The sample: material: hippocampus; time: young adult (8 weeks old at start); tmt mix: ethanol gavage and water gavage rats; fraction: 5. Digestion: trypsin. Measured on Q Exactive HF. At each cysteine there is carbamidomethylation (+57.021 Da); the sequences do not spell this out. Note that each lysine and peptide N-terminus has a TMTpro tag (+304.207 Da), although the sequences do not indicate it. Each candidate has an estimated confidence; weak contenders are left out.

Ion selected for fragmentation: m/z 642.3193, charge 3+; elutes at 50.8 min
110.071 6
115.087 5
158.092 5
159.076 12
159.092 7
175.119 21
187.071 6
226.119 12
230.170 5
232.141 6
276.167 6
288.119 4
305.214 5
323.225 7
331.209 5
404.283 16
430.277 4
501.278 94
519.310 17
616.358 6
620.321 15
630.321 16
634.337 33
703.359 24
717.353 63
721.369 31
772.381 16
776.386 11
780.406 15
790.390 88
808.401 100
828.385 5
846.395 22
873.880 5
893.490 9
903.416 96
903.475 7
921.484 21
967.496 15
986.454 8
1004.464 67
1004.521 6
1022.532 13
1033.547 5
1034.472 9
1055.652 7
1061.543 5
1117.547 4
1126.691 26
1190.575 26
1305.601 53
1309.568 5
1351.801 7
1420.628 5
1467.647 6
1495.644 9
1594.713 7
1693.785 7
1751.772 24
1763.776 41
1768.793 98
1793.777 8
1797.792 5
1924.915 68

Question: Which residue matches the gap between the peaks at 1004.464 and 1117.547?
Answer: A difference of 113.083 is observed; it matches leucine or isoleucine (L/I), residue mass 113.084.

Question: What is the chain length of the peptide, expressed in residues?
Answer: Its length is 15 residues.

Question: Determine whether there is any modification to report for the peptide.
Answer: Yes. Reportable: deamidation on N3.

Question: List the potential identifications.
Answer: VDN(+0.98)SSLTGESEPQTR
Estimated probability: 99%

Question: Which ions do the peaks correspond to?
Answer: 175.119 y1; 276.167 y2; 501.278 y4; 630.321 y5; 717.353 y6; 846.395 y7; 903.416 y8; 1004.464 y9; 1117.547 y10; 404.283 b1; 519.310 b2; 634.337 b3; 721.369 b4; 808.401 b5; 921.484 b6; 1022.532 b7; 158.092 y1-NH3; 828.385 y7-H2O; 986.454 y9-H2O; 703.359 b4-H2O; 790.390 b5-H2O; 903.475 b6-H2O; 1004.521 b7-H2O; 1061.543 b8-H2O; 780.406 a5; 893.490 a6; 159.076 int TG; 187.071 int GE; 226.119 int PQ; 288.119 int TGE; 305.214 whole tag

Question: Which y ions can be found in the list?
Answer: y1, y2, y4, y5, y6, y7, y8, y9 and y10.

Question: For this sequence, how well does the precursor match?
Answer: By calculation the m/z is 642.3188, which means an error of +0.8 ppm.